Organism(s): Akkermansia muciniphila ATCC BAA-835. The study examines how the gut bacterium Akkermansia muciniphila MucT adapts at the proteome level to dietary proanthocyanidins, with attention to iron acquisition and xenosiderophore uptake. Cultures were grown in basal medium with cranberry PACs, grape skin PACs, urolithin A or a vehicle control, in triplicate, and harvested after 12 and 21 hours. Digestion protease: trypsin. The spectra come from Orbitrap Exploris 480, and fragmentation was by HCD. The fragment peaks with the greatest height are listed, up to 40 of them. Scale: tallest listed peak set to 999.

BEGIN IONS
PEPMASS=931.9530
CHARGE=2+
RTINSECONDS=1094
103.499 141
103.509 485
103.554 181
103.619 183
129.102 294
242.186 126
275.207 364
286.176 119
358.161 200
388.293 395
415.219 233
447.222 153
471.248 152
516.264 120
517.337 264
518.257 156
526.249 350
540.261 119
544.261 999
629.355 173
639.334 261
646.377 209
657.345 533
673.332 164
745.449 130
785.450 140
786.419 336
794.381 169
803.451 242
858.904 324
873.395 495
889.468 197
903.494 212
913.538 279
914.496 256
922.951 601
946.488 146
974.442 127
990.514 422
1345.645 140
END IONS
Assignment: RFVFTTHTPEEAGNEK
Estimated probability: 0.90
Theoretical neutral mass: 1861.8959 Da
Source protein: Alpha-glucan phosphorylase (Amuc_0235, B2UMC9)
Species: Akkermansia muciniphila
Stretches of unproven order: R1-H7, P9-E11, G13-N14
Fragment matches:
y1-H2O 129.10
y4 447.22
y5 518.26
b11^2+ 673.33
b14^2+ 794.38
b15^2+ 858.90
y8 873.40
b7 889.47
prec-H2O^2+ 922.95
y9 974.44
b8 990.51
b11 1345.65